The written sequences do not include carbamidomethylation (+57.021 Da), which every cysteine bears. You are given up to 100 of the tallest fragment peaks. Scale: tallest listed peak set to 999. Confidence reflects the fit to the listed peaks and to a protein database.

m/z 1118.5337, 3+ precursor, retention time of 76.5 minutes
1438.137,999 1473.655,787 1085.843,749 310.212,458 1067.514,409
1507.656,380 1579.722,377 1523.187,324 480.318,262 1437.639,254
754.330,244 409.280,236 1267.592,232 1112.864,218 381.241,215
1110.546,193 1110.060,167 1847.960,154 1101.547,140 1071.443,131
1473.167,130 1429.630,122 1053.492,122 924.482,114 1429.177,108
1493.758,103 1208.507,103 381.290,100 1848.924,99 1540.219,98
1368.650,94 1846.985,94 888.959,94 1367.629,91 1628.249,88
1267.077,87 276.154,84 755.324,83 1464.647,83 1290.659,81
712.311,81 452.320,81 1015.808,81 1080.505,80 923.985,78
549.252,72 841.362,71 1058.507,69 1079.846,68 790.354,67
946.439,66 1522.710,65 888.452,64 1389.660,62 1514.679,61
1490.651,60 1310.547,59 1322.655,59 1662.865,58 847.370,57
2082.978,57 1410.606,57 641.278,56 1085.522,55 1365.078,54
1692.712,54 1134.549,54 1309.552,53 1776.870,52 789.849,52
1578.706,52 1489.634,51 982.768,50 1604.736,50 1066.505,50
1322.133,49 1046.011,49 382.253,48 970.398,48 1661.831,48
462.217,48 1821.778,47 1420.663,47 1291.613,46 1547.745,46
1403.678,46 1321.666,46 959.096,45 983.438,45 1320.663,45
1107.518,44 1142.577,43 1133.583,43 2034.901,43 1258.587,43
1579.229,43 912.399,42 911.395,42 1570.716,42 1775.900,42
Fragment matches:
| m/z | ion |
|---|---|
| 276.154 | y2 |
| 462.217 | y4 |
| 549.252 | y5 |
| 712.311 | y6 |
| 841.362 | y7 |
| 970.398 | y8 |
| 1071.443 | y9 |
| 1208.507 | y10 |
| 1309.552 | y11 |
| 1410.606 | y12 |
| 1507.656 | y13 |
| 754.330 | y13 2+ |
| 1578.706 | y14 |
| 789.849 | y14 2+ |
| 1692.712 | y15 |
| 1821.778 | y16 |
| 911.395 | y16 2+ |
| 1267.077 | y22 2+ |
| 1437.639 | y25 2+ |
| 1473.167 | y26 2+ |
| 1522.710 | y27 2+ |
| 1579.229 | y28 2+ |
| 310.212 | b3 |
| 409.280 | b4 |
| 480.318 | b5 |
| 1320.663 | b12 |
| 1775.900 | b16 |
| 888.452 | b16 2+ |
| 1846.985 | b17 |
| 923.985 | b17 2+ |
| 1321.666 | b24 2+ |
| 1489.634 | y13-H2O |
| 1490.651 | y13-NH3 |
| 1258.587 | y22-NH3 2+ |
| 1464.647 | y26-NH3 2+ |
| 1570.716 | y28-NH3 2+ |
| 1133.583 | b21-NH3 2+ |
| 452.320 | a5 |
| 1112.864 | precursor-NH3 3+ |
| 790.354 | y14 2+ iso1 |
| 888.959 | b16 2+ iso1 |
| 924.482 | b17 2+ iso1 |
| 1310.547 | y11 iso1 |
Peptide: VPLVAPEDLRDDVIENAPTTHTEEYSGEEK (0.99)
Mods: none
Calculated monoisotopic mass: 3352.5947 Da
Bond coverage: 20 of 29
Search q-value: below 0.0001
From protein: Protein arginine N-methyltransferase 5 (Prmt5, A0A0R4J049)
Residues: 155-184
Organism: Mus musculus
Neutral mass: 3352.579 Da
Order not shown by the fragments: V1-P2, P6-D8, L9-D12, V13-I14, G27-E28, E29-K30

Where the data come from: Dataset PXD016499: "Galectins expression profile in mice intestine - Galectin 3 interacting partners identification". In terms of species, the sample is from Mus musculus. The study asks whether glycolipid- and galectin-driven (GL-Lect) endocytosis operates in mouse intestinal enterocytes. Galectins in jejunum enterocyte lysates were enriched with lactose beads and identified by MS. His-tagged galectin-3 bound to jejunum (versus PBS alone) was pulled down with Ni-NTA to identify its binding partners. Sample details: strain: C57BL/6; material: jejunum enterocytes. The peptides result from digestion with trypsin. The fragmentation method was HCD.